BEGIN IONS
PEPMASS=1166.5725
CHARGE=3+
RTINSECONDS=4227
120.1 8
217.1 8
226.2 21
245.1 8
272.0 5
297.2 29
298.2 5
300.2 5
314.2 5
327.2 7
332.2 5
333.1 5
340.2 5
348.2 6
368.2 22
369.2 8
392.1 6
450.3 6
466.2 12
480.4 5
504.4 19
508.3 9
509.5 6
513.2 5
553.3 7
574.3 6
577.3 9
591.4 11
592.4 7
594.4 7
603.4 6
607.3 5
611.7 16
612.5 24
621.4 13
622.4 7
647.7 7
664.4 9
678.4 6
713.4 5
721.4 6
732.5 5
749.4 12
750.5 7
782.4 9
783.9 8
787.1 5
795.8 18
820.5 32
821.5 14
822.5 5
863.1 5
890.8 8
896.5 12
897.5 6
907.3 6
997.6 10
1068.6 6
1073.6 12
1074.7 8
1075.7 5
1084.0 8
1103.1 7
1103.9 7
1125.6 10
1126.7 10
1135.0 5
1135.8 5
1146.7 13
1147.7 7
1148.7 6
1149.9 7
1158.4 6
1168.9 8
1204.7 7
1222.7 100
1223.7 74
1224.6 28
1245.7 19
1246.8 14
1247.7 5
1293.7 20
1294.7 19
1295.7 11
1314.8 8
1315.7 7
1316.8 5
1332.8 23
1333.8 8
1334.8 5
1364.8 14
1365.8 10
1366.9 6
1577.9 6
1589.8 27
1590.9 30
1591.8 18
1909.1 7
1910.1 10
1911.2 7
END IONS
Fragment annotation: 120.1 is Imm-F | 504.4 is y5-NH3 | 508.3 is b5 | 591.4 is y6-NH3 | 603.4 is b6-H2O | 621.4 is b6 | 622.4 is b6 isotope | 721.4 is a8 | 749.4 is b8 | 750.5 is b8 isotope | 782.4 is y8 | 820.5 is b9 | 821.5 is b9 isotope | 896.5 is y9 | 897.5 is y9 isotope | 997.6 is y10 | 1068.6 is y11 | 1103.1 is b22^2 | 1125.6 is y12 | 1146.7 is b12 | 1147.7 is b12 isotope | 1204.7 is y13-H2O | 1222.7 is y13 | 1223.7 is y13 isotope | 1245.7 is b13 | 1246.8 is b13 isotope | 1293.7 is y14 | 1294.7 is y14 isotope | 1314.8 is b14-H2O | 1332.8 is b14 | 1333.8 is b14 isotope | 1364.8 is y15 | 1365.8 is y15 isotope | 1589.8 is y17 | 1590.9 is y17 isotope | 1909.1 is b19 | 1910.1 is b19 isotope
Likeliest peptide: AAEVHLGAAPTQVSPFFGQPQAAPGATNSSSTSSAR
Probability: 99%
PTMs: none
Calculated monoisotopic mass: 3496.6971 Da
Mass error: -0.4 ppm
From protein: Uncharacterized protein (TGME49_243200, A0A125YT41)
Location: 1059-1094
Species: Toxoplasma gondii
Observed mass: 3496.696 Da

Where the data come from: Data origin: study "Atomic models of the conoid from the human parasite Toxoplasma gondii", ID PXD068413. Organism of origin: Toxoplasma gondii. The digesting enzyme was trypsin. Acquired on Orbitrap Eclipse. Expect fragment mass errors of up to 0.5 m/z.